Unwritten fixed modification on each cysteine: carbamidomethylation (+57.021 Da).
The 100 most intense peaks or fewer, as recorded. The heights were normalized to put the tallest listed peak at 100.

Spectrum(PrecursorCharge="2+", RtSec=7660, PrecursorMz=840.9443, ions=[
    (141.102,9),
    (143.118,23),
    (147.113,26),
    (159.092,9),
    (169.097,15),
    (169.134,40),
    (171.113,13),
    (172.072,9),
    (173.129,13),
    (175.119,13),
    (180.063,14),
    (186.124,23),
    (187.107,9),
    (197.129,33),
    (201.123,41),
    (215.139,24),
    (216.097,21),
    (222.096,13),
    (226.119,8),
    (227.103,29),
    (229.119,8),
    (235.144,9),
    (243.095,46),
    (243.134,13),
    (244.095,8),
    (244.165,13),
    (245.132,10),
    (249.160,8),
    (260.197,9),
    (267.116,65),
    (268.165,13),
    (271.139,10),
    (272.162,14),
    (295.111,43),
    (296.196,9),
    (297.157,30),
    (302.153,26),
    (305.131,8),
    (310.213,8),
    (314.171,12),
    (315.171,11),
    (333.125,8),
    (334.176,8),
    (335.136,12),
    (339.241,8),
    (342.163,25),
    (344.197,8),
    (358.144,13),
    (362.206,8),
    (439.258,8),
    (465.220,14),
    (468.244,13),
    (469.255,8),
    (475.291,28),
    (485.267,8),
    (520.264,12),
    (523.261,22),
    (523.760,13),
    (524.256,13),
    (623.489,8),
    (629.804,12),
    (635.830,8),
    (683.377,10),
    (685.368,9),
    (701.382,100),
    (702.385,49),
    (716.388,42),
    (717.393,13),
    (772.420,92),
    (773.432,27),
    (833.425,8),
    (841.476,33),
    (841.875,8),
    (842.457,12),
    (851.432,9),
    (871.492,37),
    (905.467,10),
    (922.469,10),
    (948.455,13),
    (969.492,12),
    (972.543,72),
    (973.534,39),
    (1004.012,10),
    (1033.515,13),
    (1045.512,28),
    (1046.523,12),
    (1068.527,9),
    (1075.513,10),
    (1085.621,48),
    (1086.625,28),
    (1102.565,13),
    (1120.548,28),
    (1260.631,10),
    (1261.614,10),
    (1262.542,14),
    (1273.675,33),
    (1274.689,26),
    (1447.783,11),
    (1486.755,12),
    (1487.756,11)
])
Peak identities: 147.11 -> y1+, 267.12 -> a2+, 268.17 -> int(VAP), 272.16 -> int(TVA), 295.11 -> b2+, 302.15 -> int(LGM), 334.18 -> int(YLG), 344.20 -> y3-H2O+, 362.21 -> y3+, 465.22 -> b4+, 468.24 -> int(PELQ), 475.29 -> y4+, 683.38 -> y6-H2O+, 685.37 -> y13-NH3++, 701.38 -> y6+, 702.39 -> y6+ iso1, 772.42 -> y7+, 871.49 -> y8+, 972.54 -> y9+, 1085.62 -> y10+, 1086.63 -> y10+ iso1, 1273.68 -> y12+, 1274.69 -> y12+ iso1
Top hit: MYLGMLTVAPELQSK (prob. 0.90)
Mods: none | Molecular formula: C75H125N17O22S2 | Precursor error: +6.8 ppm | Explained intensity: 40% | Backbone bonds with an ion: 11 of 14 | Protein: GNAT family N-acetyltransferase (B9G79_01600, A0A1Z3N4F0) | Protein positions: 85-99 | Taxon: Bdellovibrio bacteriovorus | Precursor neutral mass: 1679.874 Da

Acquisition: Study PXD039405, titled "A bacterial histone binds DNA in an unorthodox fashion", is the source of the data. Conditions of this sample: organism: Bdellovibrio bacteriovorus; material: cells; extract: whole cell extract; method: Q Exactive, HCD, 120 min gradient. Proteins were cut into peptides with trypsin. The peptide ions were fragmented by HCD.